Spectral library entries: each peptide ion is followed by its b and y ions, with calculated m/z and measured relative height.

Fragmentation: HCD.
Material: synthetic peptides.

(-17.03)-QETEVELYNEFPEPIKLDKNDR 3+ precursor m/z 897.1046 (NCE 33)
175.119	34	y1
241.082	9	b2
342.130	61	b3
404.189	7	y3
444.749	8	y7^2
471.172	90	b4
532.284	56	y4
549.817	58	y9^2
570.241	49	b5
614.338	7	y10^2
647.311	17	y5
662.865	59	y11^2
699.283	23	b6
736.399	44	y12^2
760.395	25	y6
800.920	11	y13^2
812.367	5	b7
857.942	43	y14^2
888.490	21	y7
939.473	59	y15^2
996.015	27	y16^2
1001.574	7	y8
1060.537	31	y17^2
1098.627	55	y9
1110.071	13	y18^2
1227.669	10	y10
1324.722	100	y11
1471.790	15	y12

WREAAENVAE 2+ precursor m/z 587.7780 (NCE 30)
148.060	39	y1
219.098	59	y2
318.166	2	y3
343.188	3	b2
372.177	4	b6^2
429.199	36	b7^2
478.733	19	b8^2
514.251	2	b9^2
543.267	3	b4
614.305	8	b5
743.347	21	b6
857.390	100	b7
956.458	45	b8
1027.496	14	b9

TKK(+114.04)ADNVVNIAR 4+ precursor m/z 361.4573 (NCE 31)
175.119	31	y1
180.124	1	y3^2
230.150	4	b2
246.156	48	y2
329.680	3	b5^2
359.240	23	y3
386.701	11	b6^2
436.235	11	b7^2
472.288	3	b3
473.283	100	y4
485.769	1	b8^2
543.325	3	b4
572.352	9	y5
658.352	10	b5
772.395	23	b6
871.463	8	b7

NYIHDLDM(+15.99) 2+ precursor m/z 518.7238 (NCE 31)
166.053	100	y1
278.114	26	b2
281.080	45	y2
391.198	13	b3
528.257	11	b4
643.283	26	b5
646.250	28	y5
756.367	13	b6
759.334	50	y6
871.394	41	b7
922.398	10	y7

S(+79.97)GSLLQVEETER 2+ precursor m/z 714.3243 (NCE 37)
175.119	27	y1
304.162	5	y2
312.059	8	b3
405.209	21	y3
534.252	25	y4
663.294	54	y5
762.363	87	y6
890.421	100	y7
1003.505	67	y8
1116.589	8	y9

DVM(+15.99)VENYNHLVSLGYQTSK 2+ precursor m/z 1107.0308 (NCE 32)
147.113	17	y1
215.103	32	b2
234.145	31	y2
335.193	57	y3
362.138	100	b3
461.206	15	b4
463.251	25	y4
590.249	12	b5
626.314	17	y5
683.336	67	y6
796.420	28	y7
812.410	13	y14^2
867.355	16	b7
876.931	15	y15^2
883.452	93	y8
926.465	11	y16^2
982.520	49	y9
999.983	14	y17^2
1095.604	39	y10
1118.457	18	b9
1231.541	21	b10
1232.663	33	y11
1330.610	28	b11
1346.706	25	y12
1509.770	13	y13
1587.747	4	b14
1623.812	21	y14
1752.855	14	y15

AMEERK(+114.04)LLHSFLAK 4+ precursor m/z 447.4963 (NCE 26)
147.113	6	y1
203.085	5	b2
218.150	2	y2
331.234	2	y3
351.700	3	y6^2
437.228	1	b10^3
442.938	2	y10^3
478.302	2	y4
485.953	12	y11^3
528.967	100	y12^3
565.334	6	y5
572.647	69	y13^3
702.393	5	y6
728.425	2	y11^2
785.414	5	b12^2
815.477	2	y7

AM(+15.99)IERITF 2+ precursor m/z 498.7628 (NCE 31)
166.086	14	y1
219.080	24	b2
267.134	9	y2
309.157	7	b5^2
332.164	2	b3
365.699	2	b6^2
416.223	2	b7^2
463.244	2	y7^2
536.319	11	y4
617.308	11	b5
665.362	36	y5
730.392	7	b6
778.446	100	y6
831.439	5	b7
925.481	3	y7